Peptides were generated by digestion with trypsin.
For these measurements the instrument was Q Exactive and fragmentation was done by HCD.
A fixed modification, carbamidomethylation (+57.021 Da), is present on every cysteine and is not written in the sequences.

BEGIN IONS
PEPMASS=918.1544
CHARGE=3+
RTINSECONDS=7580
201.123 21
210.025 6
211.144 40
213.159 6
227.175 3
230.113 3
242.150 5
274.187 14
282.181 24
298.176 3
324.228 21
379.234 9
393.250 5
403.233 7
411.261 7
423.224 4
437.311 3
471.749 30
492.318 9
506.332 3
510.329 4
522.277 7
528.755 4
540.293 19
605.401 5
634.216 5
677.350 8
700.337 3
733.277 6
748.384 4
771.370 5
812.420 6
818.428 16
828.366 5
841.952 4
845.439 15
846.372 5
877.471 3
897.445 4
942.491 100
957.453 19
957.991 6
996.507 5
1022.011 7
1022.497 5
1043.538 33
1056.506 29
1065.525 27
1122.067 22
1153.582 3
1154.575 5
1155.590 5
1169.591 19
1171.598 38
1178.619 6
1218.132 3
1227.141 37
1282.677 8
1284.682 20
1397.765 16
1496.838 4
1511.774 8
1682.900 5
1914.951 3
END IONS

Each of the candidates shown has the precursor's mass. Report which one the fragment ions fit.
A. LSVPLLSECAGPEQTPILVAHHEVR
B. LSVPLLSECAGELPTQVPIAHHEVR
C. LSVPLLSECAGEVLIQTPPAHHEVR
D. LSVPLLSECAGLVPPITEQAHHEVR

It is C, LSVPLLSECAGEVLIQTPPAHHEVR.

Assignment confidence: high
Labelled peaks:
201.123 → b2
211.144 → internal PL
213.159 → internal VL
227.175 → internal LL
230.113 → internal QT
242.150 → internal IQ
274.187 → y2
282.181 → b3-H2O
324.228 → internal PLL
379.234 → b4-H2O
403.233 → y3
411.261 → internal PLLS
423.224 → y7++
471.749 → y8++
492.318 → b5-H2O
510.329 → b5
522.277 → y9++
540.293 → y4
605.401 → b6-H2O
677.350 → y5
700.337 → internal PLLSEC
748.384 → y6
818.428 → y22+++
841.952 → y15++
845.439 → y7
877.471 → y16++
942.491 → y8
1022.011 → y18++
1043.538 → y9
1065.525 → y19++
1122.067 → y20++
1153.582 → y10-H2O
1154.575 → y10-NH3
1171.598 → y10
1178.619 → y21++
1218.132 → y22-H2O++
1227.141 → y22++
1284.682 → y11
1397.765 → y12
1496.838 → y13
1682.900 → y15